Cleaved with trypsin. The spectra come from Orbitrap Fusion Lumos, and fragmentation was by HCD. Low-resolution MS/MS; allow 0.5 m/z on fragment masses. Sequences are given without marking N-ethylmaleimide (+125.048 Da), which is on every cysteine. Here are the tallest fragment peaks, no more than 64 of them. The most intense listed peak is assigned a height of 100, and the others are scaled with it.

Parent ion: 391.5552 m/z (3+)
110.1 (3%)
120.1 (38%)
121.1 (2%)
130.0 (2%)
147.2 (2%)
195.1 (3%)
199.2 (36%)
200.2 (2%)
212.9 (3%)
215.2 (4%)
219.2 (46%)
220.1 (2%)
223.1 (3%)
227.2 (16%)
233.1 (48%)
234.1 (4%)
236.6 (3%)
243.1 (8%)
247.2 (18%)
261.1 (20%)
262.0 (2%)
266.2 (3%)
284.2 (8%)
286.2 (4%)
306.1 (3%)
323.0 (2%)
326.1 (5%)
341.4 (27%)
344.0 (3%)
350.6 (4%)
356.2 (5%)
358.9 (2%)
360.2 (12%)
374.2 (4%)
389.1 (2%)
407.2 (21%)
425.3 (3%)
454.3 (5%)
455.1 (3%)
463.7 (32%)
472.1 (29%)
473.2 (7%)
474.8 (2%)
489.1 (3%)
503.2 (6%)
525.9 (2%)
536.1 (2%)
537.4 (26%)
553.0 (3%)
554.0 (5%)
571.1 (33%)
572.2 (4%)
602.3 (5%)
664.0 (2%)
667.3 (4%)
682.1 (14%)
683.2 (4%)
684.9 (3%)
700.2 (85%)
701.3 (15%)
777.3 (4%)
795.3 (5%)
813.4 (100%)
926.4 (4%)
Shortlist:
* VFIIEVMGHK - 0.99
PTMs: none | Mass error: +1.2 ppm | Matched intensity: 61% | Precursor neutral mass: 1171.644 Da | Residues the ladder does not order: M7-G8
What each peak is: [(110.1, "immonium H"), (120.1, "immonium F"), (130.0, "y1-NH3"), (147.2, "y1"), (219.2, "a2"), (247.2, "b2"), (284.2, "y2"), (286.2, "y5^2"), (350.6, "y6^2"), (360.2, "b3"), (407.2, "y7^2"), (463.7, "y8^2"), (472.1, "y4"), (537.4, "y9^2"), (571.1, "y5"), (572.2, "y5 13C"), (602.3, "b5"), (700.2, "y6"), (813.4, "y7"), (926.4, "y8")]